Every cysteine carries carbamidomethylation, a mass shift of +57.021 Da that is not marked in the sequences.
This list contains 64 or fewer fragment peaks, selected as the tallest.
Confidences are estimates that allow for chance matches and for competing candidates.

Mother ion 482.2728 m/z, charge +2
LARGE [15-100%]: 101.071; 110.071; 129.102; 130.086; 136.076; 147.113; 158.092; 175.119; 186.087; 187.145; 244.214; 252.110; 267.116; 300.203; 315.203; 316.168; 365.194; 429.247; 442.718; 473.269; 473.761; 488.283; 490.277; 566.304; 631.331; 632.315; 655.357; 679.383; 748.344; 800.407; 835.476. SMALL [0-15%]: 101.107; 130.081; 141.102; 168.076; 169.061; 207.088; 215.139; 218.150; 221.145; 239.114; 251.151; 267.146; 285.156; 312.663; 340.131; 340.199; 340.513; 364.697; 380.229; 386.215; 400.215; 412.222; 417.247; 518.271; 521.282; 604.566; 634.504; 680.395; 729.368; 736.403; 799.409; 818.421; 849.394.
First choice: QGVLHNPAK - secure, 99%
Modified residues: none
Theoretical neutral mass: 962.5298 Da
Precursor error: +1.3 ppm
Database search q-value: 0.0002
Neutral mass: 962.531 Da
Order not shown by the fragments: none
Assigned peaks: 101.07 a1; 101.11 immonium K; 110.07 immonium H; 129.10 y1-H2O; 130.09 y1-NH3; 147.11 y1; 158.09 a2; 168.08 b2-H2O; 169.06 b2-NH3; 186.09 b2; 218.15 y2; 251.15 int. LH; 252.11 int. HN; 267.15 b3-H2O; 285.16 b3; 315.20 y3; 316.17 b6-H2O++; 340.20 y6++; 364.70 b7-H2O++; 365.19 int. LHN; 380.23 b4-H2O; 400.22 b8-H2O++; 412.22 y4-NH3; 429.25 y4; 473.27 precursor-H2O++; 473.76 precursor-NH3++; 518.27 b5-NH3; 566.30 y5; 631.33 b6-H2O; 632.32 b6-NH3; 679.38 y6; 729.37 b7-NH3; 800.41 b8-NH3; 835.48 y8

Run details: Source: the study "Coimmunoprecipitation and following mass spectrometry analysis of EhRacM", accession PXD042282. This one is from Entamoeba histolytica HM-1:IMSS. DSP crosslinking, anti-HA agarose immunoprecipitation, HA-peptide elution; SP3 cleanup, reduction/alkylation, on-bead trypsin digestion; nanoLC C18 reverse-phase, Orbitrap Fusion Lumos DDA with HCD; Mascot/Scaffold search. Recorded for this sample: strain: HM-1:IMSS; material: trophozoites; genotype: empty vector (pEhEx-HA mock); treatment: DSP crosslinking; medium: BIS medium; extract: anti-HA co-immunoprecipitation eluate. Proteolysis was carried out with trypsin. Acquisition was done on Orbitrap Fusion Lumos.